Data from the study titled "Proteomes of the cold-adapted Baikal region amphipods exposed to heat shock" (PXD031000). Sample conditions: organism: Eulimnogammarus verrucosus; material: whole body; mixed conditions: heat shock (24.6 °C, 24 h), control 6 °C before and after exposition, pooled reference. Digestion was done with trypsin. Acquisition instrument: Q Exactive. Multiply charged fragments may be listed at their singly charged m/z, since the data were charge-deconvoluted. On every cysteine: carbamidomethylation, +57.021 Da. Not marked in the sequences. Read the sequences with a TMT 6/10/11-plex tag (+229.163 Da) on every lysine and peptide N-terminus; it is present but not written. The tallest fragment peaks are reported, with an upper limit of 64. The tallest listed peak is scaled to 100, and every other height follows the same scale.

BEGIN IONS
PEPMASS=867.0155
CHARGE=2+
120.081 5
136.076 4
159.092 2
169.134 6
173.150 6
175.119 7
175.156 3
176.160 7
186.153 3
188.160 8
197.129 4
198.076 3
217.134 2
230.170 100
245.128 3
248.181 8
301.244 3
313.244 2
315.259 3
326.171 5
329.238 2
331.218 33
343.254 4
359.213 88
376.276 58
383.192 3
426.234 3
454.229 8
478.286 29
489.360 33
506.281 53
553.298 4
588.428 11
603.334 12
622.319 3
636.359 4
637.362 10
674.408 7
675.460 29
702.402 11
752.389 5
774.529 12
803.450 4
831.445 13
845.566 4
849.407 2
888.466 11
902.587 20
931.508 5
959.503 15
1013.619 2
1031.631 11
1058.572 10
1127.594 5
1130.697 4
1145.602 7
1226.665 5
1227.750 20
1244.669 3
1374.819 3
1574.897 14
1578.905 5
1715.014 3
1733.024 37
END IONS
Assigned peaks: Imm-F 120.081; internal PV-CO 169.134; internal PV 197.129; internal FP-CO 217.134; whole tag 230.170; internal FP 245.128; a1 331.218; b1 359.213; y1 376.276; a2 478.286; y2 489.360; b2 506.281; internal PVDGAL 553.298; y3 588.428; b3 603.334; a4 674.408; y4 675.460; b4 702.402; y8-H2O 1013.619; y8 1031.631; b8 1058.572; b9-H2O 1127.594; y9 1130.697; b9 1145.602; b10-H2O 1226.665; y10 1227.750; b10 1244.669; y11 1374.819; prec 1733.024
Putative IDs: {"EFPVDGALSVLK": "75%", "EFPVDAGLSVLK": "25%"}
These differ by one swap of neighbours.